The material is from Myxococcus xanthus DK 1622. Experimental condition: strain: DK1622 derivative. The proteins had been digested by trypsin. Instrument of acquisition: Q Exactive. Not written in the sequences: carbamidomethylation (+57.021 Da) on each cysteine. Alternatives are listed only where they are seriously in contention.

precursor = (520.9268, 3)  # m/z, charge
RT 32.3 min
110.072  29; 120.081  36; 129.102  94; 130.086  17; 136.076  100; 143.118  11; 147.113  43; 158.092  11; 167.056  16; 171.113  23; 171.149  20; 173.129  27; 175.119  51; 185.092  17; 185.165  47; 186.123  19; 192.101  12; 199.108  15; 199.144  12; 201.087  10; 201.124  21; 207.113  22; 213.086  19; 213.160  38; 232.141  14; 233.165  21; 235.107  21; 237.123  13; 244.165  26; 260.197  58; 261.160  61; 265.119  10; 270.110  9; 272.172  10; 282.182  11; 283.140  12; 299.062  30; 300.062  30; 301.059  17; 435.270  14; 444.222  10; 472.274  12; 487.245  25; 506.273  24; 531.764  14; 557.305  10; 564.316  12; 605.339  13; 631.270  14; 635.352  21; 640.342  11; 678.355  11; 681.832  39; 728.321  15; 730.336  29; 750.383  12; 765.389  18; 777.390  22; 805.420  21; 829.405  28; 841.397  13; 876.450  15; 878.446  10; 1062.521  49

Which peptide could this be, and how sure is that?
{"TPDGKPSQDAELFR": 0.99}

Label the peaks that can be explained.
y_1 175.119 | y_3 435.270 | y_4 564.316 | y_5 635.352 | y_6 750.383 | y_7 878.446 | y_9 1062.521 | y_9^2 531.764 | y_12^2 681.832 | y_13^3 487.245 | b_2 199.108 | y_1-NH3 158.092 | a_2 171.113 | int PDG 270.110 | imm. F 120.081